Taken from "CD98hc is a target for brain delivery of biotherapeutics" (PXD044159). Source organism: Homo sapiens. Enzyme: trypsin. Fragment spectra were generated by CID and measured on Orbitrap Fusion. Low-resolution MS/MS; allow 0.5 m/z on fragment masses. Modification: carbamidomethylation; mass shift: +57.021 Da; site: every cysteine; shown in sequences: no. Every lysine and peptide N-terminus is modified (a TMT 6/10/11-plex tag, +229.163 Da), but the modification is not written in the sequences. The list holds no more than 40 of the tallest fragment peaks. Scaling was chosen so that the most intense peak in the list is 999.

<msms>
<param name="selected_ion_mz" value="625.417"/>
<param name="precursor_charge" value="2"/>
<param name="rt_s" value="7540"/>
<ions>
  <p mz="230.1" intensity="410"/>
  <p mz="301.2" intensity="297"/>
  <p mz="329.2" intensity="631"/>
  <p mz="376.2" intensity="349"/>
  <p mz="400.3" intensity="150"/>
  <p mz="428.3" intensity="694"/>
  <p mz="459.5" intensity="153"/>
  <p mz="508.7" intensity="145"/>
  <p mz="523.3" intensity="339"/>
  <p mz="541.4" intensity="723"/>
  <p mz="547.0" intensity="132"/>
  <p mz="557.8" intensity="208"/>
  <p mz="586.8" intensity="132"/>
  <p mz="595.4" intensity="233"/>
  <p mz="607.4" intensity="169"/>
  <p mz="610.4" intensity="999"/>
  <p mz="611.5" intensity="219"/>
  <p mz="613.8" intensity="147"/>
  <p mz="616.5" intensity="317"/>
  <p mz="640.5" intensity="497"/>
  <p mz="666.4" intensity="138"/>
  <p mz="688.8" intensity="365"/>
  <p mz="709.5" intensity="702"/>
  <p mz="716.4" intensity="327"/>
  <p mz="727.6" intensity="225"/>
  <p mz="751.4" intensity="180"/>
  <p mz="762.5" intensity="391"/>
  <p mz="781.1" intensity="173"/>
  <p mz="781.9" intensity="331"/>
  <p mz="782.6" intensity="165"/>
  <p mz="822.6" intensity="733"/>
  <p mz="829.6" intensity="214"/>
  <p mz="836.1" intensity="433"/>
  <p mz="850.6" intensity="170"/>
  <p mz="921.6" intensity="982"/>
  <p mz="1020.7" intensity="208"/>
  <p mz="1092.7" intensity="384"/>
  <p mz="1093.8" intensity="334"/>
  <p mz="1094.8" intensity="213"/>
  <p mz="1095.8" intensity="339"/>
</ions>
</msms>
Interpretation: VVLVSFK (very high, 99%)
Chemical formula: C55[13C]8H106N10[15N]2O13; Bond coverage: 6 of 6; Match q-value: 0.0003; Order not shown by the fragments: none
Peak labels: a1 301.2, b1 329.2, y1 376.2, a2 400.3, b2 428.3, y2 523.3, b3 541.4, y3 610.4, y3 13C 611.5, prec-H2O++ 616.5, b4 640.5, y4 709.5, b5 727.6, y5 822.6, y6 921.6